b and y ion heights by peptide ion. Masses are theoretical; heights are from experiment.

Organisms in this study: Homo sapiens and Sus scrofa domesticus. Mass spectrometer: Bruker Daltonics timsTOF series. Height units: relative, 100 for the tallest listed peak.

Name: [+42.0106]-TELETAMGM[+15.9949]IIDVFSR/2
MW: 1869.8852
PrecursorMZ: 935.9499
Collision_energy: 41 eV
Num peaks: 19
273.108 87 b2
386.192 62 b3
409.219 41 y3
508.288 18 y4
515.235 50 b4
616.282 70 b5
623.315 52 y5
687.320 43 b6
736.399 10 y6
818.360 18 b7
849.483 46 y7
875.382 50 b8
996.518 8 y8
1022.417 51 b9
1053.540 100 y9
1184.580 49 y10
1248.585 71 b11
1255.617 34 y11
1356.665 18 y12

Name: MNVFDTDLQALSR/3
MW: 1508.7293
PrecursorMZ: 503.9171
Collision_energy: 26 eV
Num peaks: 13
262.151 70 y2
345.159 41 b3
375.235 22 y3
446.272 100 y4
492.228 56 b4
574.331 46 y5
607.254 32 b5
687.415 39 y6
708.302 32 b6
802.442 34 y7
823.329 34 b7
903.489 37 y8
1018.516 19 y9

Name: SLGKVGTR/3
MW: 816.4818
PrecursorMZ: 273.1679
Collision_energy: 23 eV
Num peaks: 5
276.167 64 y2
333.188 100 y3
432.257 74 y4
560.352 75 y5
617.373 43 y6